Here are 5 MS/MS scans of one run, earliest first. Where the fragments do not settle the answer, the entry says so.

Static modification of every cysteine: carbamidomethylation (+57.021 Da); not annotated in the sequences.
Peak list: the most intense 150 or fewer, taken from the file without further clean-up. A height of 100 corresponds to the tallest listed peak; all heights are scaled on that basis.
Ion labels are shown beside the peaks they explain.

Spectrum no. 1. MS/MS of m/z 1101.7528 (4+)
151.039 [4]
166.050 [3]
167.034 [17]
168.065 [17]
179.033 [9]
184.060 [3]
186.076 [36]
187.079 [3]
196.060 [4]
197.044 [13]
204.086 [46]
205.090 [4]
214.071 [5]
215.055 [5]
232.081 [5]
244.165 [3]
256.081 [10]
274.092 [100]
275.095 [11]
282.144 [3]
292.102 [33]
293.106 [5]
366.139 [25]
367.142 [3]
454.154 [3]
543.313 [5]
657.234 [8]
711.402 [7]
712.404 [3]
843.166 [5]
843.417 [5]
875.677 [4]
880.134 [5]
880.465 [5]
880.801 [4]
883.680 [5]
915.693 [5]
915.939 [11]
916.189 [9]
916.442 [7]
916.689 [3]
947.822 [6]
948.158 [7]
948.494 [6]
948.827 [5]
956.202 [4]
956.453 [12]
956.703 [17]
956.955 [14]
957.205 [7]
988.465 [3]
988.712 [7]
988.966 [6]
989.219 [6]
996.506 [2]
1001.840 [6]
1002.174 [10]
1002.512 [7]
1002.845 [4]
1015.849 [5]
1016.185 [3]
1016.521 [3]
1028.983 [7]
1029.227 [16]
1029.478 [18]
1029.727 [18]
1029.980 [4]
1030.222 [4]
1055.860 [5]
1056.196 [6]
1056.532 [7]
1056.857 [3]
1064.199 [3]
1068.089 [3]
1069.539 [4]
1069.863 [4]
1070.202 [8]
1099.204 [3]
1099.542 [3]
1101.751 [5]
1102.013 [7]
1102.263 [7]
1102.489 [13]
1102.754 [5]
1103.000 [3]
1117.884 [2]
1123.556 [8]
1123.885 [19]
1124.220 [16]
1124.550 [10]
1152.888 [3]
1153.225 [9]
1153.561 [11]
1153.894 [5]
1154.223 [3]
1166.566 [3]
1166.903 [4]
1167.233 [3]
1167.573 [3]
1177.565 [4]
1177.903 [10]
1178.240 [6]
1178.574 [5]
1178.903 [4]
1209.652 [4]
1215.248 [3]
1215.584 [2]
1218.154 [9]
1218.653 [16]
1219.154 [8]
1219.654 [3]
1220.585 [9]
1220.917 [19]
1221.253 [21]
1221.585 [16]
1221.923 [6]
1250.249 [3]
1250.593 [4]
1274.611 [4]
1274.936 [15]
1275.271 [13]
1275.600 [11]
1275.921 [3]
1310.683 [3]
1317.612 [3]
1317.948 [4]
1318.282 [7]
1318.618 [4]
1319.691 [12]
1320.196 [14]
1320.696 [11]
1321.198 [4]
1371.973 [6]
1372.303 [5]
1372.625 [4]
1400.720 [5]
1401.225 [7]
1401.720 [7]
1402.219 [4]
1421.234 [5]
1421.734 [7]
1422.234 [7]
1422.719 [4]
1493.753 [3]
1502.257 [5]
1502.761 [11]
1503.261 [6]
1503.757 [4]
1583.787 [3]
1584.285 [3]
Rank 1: unassigned

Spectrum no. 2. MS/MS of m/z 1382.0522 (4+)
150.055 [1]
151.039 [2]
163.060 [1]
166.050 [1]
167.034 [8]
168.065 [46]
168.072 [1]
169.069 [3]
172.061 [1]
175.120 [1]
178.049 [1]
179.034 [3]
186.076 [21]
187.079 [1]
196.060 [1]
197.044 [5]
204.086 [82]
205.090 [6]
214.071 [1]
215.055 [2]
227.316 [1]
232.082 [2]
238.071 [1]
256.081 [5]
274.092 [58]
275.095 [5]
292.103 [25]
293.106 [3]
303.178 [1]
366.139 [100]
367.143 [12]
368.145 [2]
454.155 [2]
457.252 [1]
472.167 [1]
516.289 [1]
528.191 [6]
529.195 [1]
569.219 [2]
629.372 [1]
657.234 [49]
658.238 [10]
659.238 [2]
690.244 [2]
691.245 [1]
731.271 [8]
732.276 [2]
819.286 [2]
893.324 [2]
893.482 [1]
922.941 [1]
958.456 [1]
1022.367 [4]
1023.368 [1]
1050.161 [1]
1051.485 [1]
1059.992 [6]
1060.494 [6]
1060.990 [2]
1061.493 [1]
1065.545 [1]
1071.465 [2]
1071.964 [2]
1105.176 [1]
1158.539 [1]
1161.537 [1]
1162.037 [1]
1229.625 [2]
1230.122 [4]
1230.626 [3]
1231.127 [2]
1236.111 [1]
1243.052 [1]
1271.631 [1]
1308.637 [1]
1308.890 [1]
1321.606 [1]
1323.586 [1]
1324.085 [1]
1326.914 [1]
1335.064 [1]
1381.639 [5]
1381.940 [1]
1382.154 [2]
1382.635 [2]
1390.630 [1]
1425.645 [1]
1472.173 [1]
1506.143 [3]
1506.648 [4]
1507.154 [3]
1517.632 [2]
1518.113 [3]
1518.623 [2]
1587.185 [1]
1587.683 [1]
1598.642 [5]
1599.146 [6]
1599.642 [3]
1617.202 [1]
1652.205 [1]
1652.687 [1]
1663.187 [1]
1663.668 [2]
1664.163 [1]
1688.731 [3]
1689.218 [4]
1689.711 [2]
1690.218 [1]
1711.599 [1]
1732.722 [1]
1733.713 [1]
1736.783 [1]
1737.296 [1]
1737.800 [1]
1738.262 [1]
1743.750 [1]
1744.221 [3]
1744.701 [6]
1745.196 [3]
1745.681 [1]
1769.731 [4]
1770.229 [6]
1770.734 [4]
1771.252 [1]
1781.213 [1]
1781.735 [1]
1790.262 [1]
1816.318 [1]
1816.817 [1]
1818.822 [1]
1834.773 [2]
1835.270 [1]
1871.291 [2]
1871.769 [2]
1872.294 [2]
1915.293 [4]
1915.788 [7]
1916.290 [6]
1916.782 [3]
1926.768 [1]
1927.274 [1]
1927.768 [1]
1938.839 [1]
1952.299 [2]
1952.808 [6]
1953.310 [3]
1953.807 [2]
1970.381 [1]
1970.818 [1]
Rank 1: none found

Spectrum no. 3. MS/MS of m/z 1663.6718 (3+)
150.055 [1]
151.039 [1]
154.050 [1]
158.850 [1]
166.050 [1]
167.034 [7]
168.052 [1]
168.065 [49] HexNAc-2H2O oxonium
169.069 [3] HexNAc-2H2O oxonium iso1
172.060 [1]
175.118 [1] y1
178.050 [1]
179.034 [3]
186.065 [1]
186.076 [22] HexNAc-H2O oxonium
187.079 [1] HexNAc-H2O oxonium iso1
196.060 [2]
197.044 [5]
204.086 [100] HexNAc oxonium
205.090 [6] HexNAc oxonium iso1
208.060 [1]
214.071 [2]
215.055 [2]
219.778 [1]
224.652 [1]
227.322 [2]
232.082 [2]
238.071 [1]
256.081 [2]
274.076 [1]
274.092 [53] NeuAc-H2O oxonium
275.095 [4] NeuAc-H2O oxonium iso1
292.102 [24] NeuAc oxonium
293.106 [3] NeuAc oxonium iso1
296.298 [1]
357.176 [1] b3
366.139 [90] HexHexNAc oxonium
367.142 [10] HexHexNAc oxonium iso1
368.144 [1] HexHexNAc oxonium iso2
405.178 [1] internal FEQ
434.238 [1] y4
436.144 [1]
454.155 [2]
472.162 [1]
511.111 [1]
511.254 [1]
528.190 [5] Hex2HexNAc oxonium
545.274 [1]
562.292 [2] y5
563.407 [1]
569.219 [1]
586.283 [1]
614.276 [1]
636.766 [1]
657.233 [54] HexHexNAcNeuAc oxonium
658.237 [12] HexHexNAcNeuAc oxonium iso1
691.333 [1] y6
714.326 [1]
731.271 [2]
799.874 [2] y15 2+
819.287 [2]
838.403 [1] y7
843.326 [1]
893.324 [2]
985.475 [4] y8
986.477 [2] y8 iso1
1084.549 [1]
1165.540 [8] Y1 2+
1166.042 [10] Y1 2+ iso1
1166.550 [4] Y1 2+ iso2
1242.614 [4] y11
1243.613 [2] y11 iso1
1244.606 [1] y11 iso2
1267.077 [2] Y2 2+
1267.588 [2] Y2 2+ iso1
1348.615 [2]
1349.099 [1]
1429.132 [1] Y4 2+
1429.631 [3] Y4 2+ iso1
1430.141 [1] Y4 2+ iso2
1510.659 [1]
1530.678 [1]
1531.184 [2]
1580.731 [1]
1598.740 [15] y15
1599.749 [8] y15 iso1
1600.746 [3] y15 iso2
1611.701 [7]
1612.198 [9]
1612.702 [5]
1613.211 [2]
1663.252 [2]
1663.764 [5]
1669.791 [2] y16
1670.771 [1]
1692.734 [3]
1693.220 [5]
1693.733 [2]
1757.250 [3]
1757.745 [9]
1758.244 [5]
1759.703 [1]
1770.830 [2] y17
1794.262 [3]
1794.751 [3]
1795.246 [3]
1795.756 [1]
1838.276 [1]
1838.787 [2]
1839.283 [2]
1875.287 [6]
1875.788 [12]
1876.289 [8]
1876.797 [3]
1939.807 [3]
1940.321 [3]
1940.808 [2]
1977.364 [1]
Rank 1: EN[+2861.0001]LTAPGSDSAVFFEQGTTR at M+1
Confidence in the match: very likely, 90%
Other possibilities: n/a
Formula: C200H315N33O113 | Calculated monoisotopic mass: 4986.9917 Da | Intensity explained: 74%

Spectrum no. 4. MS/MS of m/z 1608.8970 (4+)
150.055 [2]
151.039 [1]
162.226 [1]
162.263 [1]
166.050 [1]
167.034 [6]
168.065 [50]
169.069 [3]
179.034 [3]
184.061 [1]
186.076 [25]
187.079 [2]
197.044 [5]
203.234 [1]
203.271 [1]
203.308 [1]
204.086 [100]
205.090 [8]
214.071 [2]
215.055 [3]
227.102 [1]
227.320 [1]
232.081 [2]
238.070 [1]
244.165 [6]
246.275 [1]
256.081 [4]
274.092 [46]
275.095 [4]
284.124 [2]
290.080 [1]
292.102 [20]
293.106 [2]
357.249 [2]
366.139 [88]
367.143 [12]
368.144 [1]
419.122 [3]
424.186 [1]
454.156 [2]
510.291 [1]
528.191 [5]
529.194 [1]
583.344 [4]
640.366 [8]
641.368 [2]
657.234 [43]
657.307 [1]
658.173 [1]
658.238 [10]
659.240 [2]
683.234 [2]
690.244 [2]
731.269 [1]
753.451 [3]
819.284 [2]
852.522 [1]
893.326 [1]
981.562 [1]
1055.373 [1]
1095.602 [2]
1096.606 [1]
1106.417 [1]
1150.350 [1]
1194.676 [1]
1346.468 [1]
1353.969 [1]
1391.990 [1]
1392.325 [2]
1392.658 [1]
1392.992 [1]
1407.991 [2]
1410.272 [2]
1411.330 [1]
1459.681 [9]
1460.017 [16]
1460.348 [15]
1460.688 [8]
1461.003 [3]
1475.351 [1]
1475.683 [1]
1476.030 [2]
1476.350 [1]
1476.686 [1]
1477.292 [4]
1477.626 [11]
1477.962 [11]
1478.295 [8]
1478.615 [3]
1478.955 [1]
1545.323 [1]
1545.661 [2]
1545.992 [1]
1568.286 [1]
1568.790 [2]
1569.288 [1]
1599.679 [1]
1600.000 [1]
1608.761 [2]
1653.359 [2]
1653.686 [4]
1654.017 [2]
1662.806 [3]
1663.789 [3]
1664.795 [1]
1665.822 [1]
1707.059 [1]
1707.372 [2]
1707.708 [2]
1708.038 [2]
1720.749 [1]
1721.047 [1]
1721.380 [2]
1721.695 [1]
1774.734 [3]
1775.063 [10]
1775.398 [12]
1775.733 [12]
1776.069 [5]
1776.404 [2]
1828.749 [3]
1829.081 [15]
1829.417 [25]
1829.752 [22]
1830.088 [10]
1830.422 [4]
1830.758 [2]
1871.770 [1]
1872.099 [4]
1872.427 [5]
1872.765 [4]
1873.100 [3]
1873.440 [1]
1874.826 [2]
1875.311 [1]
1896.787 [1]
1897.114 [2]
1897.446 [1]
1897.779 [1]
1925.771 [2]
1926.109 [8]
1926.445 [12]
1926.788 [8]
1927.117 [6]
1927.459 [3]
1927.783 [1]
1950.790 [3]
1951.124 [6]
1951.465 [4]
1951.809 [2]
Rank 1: no confident match

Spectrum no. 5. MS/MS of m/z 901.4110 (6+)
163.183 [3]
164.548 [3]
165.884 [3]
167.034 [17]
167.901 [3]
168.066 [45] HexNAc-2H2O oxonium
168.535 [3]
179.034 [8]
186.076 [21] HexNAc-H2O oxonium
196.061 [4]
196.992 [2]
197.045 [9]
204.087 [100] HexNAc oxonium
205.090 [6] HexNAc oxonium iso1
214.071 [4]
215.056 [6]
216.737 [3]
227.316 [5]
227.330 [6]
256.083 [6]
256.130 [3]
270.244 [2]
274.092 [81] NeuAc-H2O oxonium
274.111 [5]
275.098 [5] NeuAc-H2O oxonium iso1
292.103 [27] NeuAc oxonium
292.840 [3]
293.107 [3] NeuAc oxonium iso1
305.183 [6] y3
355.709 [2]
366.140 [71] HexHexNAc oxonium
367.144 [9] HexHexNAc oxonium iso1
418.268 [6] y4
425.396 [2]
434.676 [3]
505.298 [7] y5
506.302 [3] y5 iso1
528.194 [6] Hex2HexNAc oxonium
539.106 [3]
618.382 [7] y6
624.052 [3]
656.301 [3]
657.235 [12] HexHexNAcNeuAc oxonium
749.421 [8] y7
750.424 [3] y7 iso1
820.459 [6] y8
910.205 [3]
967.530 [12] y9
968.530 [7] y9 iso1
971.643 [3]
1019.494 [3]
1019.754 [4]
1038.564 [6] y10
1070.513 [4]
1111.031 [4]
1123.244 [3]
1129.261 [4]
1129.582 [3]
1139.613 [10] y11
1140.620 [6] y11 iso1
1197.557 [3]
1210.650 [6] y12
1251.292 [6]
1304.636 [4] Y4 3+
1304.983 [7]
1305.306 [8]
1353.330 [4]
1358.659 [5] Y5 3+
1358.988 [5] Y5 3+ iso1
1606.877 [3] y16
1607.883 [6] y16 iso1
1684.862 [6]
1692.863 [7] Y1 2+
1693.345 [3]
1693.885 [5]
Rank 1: QLAHQSNSTNIFFSPVSIATAFAMLSLGTK carrying about 2222 Da of N-glycan of unsettled composition
Confidence in the match: very likely, 90%
Other possibilities: n/a

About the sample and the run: Sample conditions: material: plasma. Peptides were produced with trypsin as the protease. Fragmentation technique: HCD.